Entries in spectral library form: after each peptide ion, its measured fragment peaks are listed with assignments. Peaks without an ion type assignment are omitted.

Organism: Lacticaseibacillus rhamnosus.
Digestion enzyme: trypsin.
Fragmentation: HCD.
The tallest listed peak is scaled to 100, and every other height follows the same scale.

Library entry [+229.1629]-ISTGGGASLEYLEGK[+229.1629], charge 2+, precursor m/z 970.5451
230.170:100% [whole tag],
315.260:31% [a1],
343.254:40% [b1],
376.276:29% [y1],
433.297:50% [y2],
531.335:14% [b3],
562.339:15% [y3],
838.490:29% [y5],
961.531:24% [precursor-H2O++],
962.035:35% [precursor-NH3++],
967.528:17% [y6],
1102.596:16% [b10],
1378.731:14% [b12],
1507.778:15% [b13],
1597.826:43% [y14]
Estimated confidence: almost certain, 99%

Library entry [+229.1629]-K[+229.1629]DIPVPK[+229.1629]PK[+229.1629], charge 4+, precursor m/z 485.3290
230.170:19% [whole tag],
351.731:100% [b2++],
408.273:43% [b3++],
456.798:11% [b4++],
464.323:78% [y4++],
473.329:31% [y2],
489.329:12% [b7+++],
562.384:43% [y6++],
618.925:15% [y7++],
815.533:9% [b3]
Estimated confidence: almost certain, 99%